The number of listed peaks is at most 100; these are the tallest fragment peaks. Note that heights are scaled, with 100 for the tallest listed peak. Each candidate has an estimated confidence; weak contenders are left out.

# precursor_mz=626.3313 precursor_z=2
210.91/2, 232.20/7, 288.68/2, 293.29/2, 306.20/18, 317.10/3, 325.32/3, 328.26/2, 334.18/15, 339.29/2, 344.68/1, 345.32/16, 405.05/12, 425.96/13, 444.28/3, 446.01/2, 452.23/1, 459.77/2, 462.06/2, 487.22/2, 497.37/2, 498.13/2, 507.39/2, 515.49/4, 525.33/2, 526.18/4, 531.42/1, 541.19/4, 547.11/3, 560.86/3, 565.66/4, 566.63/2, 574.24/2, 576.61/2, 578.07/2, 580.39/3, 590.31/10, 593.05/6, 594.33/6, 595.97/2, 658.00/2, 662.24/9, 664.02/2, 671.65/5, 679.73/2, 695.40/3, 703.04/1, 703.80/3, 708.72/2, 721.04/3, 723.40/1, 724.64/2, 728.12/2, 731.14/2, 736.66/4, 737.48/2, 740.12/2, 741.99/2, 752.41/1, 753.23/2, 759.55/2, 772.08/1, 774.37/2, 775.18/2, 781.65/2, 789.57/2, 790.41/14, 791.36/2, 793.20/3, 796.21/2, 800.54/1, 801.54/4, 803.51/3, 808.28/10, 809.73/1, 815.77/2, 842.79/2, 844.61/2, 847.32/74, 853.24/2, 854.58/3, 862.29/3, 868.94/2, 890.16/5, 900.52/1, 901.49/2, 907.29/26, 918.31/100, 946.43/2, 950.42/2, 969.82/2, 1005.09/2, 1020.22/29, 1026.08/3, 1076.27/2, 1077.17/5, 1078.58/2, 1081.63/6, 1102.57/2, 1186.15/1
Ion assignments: y2 (232.20) | y3 (345.32) | y6 (662.24) | y7 (790.41) | y8 (847.32) | y9 (918.31) | y10 (1081.63) | y10^2 (541.19) | b2 (334.18) | b3 (405.05) | b5 (590.31) | b7 (808.28) | b8 (907.29) | b9 (1020.22) | y3-NH3 (328.26) | y9-NH3 (901.49) | a2 (306.20)
Peptide candidates:
1) [+57.0215]-IYAGQM[+15.9949]AVLGR, probability 85%
Modified residues: carbamidomethylation on the N-terminus and oxidation on M6
Precursor error: +3.1 ppm
Intensity explained: 64%
Bonds covered: 8 of 10
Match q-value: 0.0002

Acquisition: Material from Mus musculus was analysed. The study maps proteins that bind the cardiac ryanodine receptor RyR2 in mouse ventricles and asks how phosphorylation at serine 2814 changes these interactions. Wild-type ventricular lysates were pulled down with anti-RyR2 antibody, IgG isotype control or beads only. Parallel anti-RyR2 pull-downs were done from wild-type, S2814A (non-phosphorylatable) and S2814D (phosphomimetic) knock-in mice. Sample details: material: heart ventricle lysate. The peptides come from proteins digested with trypsin. Mass spectrometer: LTQ Orbitrap Discovery. Fragmentation method: CID. MS2 resolution: low (0.5 m/z tolerance).